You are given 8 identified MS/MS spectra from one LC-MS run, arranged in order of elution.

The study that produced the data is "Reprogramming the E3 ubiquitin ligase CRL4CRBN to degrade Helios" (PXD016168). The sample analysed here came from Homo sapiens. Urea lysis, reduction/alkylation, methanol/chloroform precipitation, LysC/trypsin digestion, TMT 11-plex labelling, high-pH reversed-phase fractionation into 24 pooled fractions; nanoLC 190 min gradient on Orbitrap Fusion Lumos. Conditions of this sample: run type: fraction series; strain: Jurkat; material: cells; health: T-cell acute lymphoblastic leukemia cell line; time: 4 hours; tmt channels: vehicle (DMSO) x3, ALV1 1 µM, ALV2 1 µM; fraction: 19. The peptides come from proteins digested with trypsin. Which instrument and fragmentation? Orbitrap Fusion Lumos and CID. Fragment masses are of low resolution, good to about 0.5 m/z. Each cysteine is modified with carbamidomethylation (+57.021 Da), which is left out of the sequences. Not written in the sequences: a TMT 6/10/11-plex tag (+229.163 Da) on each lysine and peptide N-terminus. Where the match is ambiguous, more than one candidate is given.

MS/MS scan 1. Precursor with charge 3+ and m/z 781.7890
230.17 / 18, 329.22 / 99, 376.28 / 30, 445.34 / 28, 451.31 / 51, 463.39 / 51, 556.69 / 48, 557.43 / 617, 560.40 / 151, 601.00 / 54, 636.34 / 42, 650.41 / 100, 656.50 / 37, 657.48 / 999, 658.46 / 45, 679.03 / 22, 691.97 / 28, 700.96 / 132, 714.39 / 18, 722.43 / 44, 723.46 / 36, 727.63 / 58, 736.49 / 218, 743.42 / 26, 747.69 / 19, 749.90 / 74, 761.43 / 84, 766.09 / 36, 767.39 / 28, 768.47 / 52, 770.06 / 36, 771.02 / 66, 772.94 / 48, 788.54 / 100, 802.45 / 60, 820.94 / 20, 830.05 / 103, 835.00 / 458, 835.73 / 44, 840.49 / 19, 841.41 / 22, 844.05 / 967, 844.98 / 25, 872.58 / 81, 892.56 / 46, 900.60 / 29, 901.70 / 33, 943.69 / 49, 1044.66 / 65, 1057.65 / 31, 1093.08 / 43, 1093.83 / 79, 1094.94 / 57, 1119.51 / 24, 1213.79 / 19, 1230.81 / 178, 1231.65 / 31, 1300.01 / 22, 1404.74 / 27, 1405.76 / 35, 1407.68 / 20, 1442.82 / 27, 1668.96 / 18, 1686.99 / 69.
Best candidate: SQVKPDSVTASQPPSK
Estimated confidence: 99%
Bond coverage: 10 of 15
From protein: Msx2-interacting protein (SPEN, Q96T58)
Taxon: Homo sapiens
Annotated peaks: 376.28: y(1)+; 463.39: y(2)+; 560.40: y(3)+; 657.48: y(4)+; 329.22: y(4)++; 872.58: y(6)+; 943.69: y(7)+; 1044.66: y(8)+; 1230.81: y(10)+; 1442.82: y(12)+; 900.60: y(13)++; 901.70: b(4)+; 451.31: b(4)++; 557.43: b(6)++; 650.41: b(8)++; 700.96: b(9)++; 736.49: b(10)++; 1686.99: b(12)+; 844.05: b(12)++; 892.56: b(13)++; 768.47: y(5)-NH3+; 691.97: b(9)-H2O++; 727.63: b(10)-H2O++; 771.02: b(11)-H2O++; 1668.96: b(12)-H2O+; 835.00: b(12)-H2O++; 658.46: y(4)+ 13C; 1231.65: y(10)+ 13C

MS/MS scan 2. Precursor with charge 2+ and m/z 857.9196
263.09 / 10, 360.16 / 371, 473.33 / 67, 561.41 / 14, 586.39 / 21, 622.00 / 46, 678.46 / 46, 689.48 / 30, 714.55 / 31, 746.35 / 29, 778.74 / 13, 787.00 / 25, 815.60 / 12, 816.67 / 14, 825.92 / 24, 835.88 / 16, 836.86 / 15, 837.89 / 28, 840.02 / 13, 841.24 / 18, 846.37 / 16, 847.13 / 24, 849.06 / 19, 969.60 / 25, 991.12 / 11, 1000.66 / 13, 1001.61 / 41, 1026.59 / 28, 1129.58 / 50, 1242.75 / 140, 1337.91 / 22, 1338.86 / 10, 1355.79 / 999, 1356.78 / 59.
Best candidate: DSEQGPGTQLLPDE
Estimated confidence: 99%
Bond coverage: 7 of 13
From protein: Lymphocyte transmembrane adapter 1 (LAX1, Q8IWV1)
Taxon: Homo sapiens
Annotated peaks: 360.16: y(3)+; 473.33: y(4)+; 586.39: y(5)+; 714.55: y(6)+; 969.60: y(9)+; 1026.59: y(10)+; 561.41: b(3)+; 689.48: b(4)+; 746.35: b(5)+; 1001.61: b(8)+; 1129.58: b(9)+; 1242.75: b(10)+; 1355.79: b(11)+; 1337.91: b(11)-H2O+; 1356.78: b(11)+ 13C

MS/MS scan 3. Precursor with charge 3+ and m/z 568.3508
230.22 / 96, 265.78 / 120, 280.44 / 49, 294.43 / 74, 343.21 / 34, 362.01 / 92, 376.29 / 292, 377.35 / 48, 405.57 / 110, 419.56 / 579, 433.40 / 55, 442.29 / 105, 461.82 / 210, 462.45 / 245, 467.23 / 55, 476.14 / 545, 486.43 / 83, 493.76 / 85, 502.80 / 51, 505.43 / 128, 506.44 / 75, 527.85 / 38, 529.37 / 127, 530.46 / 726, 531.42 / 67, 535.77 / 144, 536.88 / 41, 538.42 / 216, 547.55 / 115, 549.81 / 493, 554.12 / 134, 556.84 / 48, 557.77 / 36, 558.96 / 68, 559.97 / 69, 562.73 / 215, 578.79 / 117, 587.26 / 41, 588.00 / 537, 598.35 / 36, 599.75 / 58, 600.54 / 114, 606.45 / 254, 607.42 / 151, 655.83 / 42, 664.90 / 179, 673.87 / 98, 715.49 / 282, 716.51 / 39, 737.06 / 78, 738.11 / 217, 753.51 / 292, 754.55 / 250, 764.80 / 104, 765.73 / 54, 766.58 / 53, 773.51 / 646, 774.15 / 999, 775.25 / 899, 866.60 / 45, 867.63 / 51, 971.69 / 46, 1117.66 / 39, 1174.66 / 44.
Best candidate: KYSIFTEK
Estimated confidence: 99%
Bond coverage: 6 of 7
From protein: Cysteine protease ATG4B (ATG4B, Q9Y4P1)
Taxon: Homo sapiens
Annotated peaks: 376.29: y(1)+; 505.43: y(2)+; 606.45: y(3)+; 753.51: y(4)+; 866.60: y(5)+; 558.96: y(7)++; 294.43: b(1)++; 419.56: b(3)++; 476.14: b(4)++; 549.81: b(5)++; 562.73: parent-H2O+++

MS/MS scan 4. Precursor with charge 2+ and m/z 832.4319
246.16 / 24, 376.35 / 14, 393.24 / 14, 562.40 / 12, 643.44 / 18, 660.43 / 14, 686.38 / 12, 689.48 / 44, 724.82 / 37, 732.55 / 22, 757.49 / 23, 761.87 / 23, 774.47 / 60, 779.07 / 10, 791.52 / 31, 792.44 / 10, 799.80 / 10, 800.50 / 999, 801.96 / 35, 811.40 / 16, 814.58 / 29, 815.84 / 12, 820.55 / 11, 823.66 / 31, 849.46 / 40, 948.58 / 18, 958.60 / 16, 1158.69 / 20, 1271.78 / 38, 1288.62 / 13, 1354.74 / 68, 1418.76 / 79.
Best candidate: M[Oxidation]EAENLASVIDAR
Estimated confidence: 90%
Bond coverage: 1 of 12
From protein: U3 small nucleolar RNA-associated protein 25 homolog (UTP25, Q68CQ4)
Taxon: Homo sapiens
Annotated peaks: 246.16: y(2)+; 1418.76: b(11)+; 823.66: parent-H2O++

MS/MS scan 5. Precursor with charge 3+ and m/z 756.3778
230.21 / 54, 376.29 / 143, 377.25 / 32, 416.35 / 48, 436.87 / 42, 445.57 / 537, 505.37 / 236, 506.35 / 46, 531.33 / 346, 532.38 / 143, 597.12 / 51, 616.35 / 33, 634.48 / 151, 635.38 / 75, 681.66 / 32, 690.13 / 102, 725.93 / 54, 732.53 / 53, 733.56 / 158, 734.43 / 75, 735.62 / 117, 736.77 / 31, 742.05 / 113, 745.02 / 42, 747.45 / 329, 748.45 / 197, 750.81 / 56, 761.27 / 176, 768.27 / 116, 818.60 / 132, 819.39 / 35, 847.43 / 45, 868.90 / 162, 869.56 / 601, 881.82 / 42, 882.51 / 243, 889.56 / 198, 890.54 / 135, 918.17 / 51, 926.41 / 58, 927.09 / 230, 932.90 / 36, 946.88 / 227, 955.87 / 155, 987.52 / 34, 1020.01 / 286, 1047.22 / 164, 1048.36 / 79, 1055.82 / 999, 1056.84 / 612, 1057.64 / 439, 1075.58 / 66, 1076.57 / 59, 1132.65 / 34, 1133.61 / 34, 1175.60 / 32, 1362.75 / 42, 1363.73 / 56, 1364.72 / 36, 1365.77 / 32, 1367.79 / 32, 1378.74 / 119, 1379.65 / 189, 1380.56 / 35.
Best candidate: WDTDAAWGMDRVEEK
Estimated confidence: 99%
Bond coverage: 9 of 14
From protein: ADP-ribosylation factor GTPase-activating protein 2 (ARFGAP2, Q8N6H7)
Taxon: Homo sapiens
Annotated peaks: 376.29: y(1)+; 505.37: y(2)+; 634.48: y(3)+; 733.56: y(4)+; 597.12: y(8)++; 761.27: y(11)++; 868.90: y(13)++; 416.35: b(1)+; 531.33: b(2)+; 747.45: b(4)+; 1075.58: b(7)+; 1132.65: b(8)+; 768.27: b(11)++; 946.88: b(14)++; 616.35: y(3)-H2O+; 987.52: y(6)-NH3+; 445.57: y(5)++ or b(6)++; 690.13: y(9)++ or b(10)++; 818.60: y(12)++ or b(5)+; 889.56: b(6)+ or y(5)+; 1378.74: y(9)+ or b(10)+; 377.25: y(1)+ 13C; 506.35: y(2)+ 13C; 532.38: b(2)+ 13C; 635.38: y(3)+ 13C; 734.43: y(4)+ 13C; 748.45: b(4)+ 13C

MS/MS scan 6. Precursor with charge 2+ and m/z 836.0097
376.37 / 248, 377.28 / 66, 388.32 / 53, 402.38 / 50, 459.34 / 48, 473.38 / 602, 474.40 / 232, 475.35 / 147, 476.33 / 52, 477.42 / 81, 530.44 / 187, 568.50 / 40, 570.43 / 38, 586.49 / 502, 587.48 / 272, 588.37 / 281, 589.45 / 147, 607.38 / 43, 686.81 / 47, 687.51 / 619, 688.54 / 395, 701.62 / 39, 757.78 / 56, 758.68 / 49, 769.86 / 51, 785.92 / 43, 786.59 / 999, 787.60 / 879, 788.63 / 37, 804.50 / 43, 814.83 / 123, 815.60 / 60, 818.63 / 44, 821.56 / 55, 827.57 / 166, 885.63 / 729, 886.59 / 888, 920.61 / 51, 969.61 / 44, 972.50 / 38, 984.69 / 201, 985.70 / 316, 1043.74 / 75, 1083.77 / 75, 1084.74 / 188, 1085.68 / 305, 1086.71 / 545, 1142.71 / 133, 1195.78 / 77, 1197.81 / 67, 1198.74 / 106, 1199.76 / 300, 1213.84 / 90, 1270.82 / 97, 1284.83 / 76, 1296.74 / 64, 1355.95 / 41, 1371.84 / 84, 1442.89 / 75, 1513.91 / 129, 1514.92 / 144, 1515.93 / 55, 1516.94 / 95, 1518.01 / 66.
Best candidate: SASLVVPSDIPK
Estimated confidence: 99%
Bond coverage: 9 of 11
From protein: Protein furry homolog-like (FRYL, O94915)
Taxon: Homo sapiens
Annotated peaks: 376.37: y(1)+; 473.38: y(2)+; 586.49: y(3)+; 701.62: y(4)+; 885.63: y(6)+; 984.69: y(7)+; 1083.77: y(8)+; 388.32: b(2)+; 475.35: b(3)+; 588.37: b(4)+; 687.51: b(5)+; 786.59: b(6)+; 1085.68: b(9)+; 1198.74: b(10)+; 568.50: y(3)-H2O+; 570.43: b(4)-H2O+; 377.28: y(1)+ 13C; 474.40: y(2)+ 13C; 476.33: b(3)+ 13C; 589.45: b(4)+ 13C

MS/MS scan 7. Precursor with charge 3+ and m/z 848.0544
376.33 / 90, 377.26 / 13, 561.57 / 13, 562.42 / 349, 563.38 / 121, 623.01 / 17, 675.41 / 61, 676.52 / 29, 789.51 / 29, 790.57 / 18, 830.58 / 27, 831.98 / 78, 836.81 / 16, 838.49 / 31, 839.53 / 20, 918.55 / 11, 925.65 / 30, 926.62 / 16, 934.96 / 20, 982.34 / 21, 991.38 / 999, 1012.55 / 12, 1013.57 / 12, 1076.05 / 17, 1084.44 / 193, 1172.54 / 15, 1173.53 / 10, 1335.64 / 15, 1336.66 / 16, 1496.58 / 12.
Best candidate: DACVYSSCYCEENIWK
Estimated confidence: 99%
Bond coverage: 8 of 15
From protein: Protein N-terminal glutamine amidohydrolase (NTAQ1, Q96HA8)
Taxon: Homo sapiens
Annotated peaks: 376.33: y(1)+; 562.42: y(2)+; 789.51: y(4)+; 918.55: y(5)+; 838.49: b(5)+; 1012.55: b(7)+; 1172.54: b(8)+; 1335.64: b(9)+; 991.38: b(14)++; 1084.44: b(15)++; 377.26: y(1)+ 13C; 563.38: y(2)+ 13C; 790.57: y(4)+ 13C; 839.53: b(5)+ 13C; 1173.53: b(8)+ 13C

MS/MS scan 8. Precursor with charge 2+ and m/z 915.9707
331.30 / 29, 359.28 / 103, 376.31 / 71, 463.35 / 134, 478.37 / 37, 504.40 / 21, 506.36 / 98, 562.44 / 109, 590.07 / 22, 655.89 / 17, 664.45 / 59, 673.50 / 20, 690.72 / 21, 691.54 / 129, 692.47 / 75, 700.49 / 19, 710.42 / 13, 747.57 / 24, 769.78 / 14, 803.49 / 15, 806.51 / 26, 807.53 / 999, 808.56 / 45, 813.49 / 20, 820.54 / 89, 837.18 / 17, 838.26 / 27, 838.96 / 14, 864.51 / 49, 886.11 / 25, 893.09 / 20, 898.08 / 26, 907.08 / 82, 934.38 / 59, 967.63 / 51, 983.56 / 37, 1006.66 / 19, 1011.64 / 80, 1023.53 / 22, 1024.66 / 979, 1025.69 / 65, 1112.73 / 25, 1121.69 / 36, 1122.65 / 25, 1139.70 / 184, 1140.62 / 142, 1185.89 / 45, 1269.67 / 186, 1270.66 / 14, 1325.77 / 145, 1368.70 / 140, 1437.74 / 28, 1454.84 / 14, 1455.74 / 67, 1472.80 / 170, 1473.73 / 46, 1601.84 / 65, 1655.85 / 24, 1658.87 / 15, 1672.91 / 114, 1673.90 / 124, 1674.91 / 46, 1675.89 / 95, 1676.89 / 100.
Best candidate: EFWDGFEEVSK
Estimated confidence: 99%
Bond coverage: 10 of 10
From protein: Probable JmjC domain-containing histone demethylation protein 2C (JMJD1C, Q15652)
Taxon: Homo sapiens
Annotated peaks: 376.31: y(1)+; 463.35: y(2)+; 562.44: y(3)+; 691.54: y(4)+; 820.54: y(5)+; 967.63: y(6)+; 1024.66: y(7)+; 1139.70: y(8)+; 1325.77: y(9)+; 1472.80: y(10)+; 359.28: b(1)+; 506.36: b(2)+; 692.47: b(3)+; 807.53: b(4)+; 864.51: b(5)+; 1011.64: b(6)+; 1140.62: b(7)+; 1269.67: b(8)+; 1368.70: b(9)+; 673.50: y(4)-H2O+; 803.49: y(5)-NH3+; 1006.66: y(7)-H2O+; 1121.69: y(8)-H2O+; 1454.84: y(10)-H2O+; 1437.74: b(10)-H2O+; 331.30: a(1)+; 478.37: a(2)+; 664.45: a(3)+; 983.56: a(6)+; 907.08: parent-H2O++; 808.56: b(4)+ 13C; 1025.69: y(7)+ 13C; 1270.66: b(8)+ 13C; 1473.73: y(10)+ 13C